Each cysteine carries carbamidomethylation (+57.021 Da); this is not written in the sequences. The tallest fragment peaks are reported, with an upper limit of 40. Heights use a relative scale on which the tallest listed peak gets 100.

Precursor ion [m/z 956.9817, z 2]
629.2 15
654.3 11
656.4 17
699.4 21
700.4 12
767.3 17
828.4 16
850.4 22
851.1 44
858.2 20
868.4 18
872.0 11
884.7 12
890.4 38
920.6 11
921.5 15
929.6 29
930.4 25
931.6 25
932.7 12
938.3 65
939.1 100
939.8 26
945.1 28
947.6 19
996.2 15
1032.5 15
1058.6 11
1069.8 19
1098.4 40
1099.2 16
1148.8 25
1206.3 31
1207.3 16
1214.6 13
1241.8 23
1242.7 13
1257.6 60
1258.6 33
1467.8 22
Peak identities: 699.4: y6 | 828.4: y7 +E | 1032.5: y9 +GF | 1257.6: y11 +PQ | 1467.8: y13 +PL | 872.0: y15++ +GW[Dioxidation] | 656.4: b6 | 1214.6: b11 | 920.6: b9-H2O | 921.5: b9-NH3 | 700.4: y6 isotope | 1258.6: y11 isotope
Sequence: GLGW[Dioxidation]PLPQGFEPANLER
Match probability: 0.40

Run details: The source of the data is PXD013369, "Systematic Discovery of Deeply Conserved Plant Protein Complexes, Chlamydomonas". organism=Chlamydomonas reinhardtii. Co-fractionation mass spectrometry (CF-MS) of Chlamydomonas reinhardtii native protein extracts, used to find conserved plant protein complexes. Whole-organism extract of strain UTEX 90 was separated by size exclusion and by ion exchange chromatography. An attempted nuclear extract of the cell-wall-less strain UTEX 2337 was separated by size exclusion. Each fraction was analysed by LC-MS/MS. Protein digestion was performed with trypsin. The fragment scans are low resolution (about ±0.5 m/z).